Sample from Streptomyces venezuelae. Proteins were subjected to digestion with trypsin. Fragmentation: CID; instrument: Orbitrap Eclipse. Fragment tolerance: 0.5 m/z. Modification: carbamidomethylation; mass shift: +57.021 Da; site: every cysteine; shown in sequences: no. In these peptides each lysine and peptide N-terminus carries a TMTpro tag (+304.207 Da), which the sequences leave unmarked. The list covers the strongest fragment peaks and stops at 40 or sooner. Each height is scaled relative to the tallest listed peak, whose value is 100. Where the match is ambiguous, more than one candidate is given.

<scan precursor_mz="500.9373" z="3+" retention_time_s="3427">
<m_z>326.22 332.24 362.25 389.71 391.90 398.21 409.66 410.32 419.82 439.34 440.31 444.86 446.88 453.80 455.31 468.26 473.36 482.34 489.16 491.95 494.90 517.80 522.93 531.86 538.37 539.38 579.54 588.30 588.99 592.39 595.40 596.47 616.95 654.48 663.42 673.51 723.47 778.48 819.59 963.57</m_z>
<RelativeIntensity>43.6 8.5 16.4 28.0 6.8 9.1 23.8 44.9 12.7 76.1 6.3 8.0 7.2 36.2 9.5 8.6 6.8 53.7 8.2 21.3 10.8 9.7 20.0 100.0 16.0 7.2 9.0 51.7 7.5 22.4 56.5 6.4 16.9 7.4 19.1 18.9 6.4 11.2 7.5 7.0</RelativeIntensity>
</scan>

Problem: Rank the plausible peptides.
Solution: TGEADQGVIGLH - secure, 99%

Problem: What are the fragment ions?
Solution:
y3 +GLH 326.22
y4 +I 439.34
y5 +V 538.37
y6 +G 595.40
y7 +Q 723.47
y7(2+) 362.25
y8(2+) +D 419.82
y9(2+) +A 455.31
b3 +TGE 592.39
b4 +A 663.42
b4(2+) 332.24
b5 +D 778.48
b5(2+) 389.71
b6(2+) +Q 453.80
b7 +G 963.57
b7(2+) 482.34
b8(2+) +V 531.86
b9(2+) +I 588.30
b10(2+) +G 616.95
b11(2+) +L 673.51
b6-18(2+) 444.86
b7-18(2+) 473.36
b8-18(2+) 522.93
b9-18(2+) 579.54
y4 isotope 440.31
y6 isotope 596.47

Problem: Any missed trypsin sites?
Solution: No.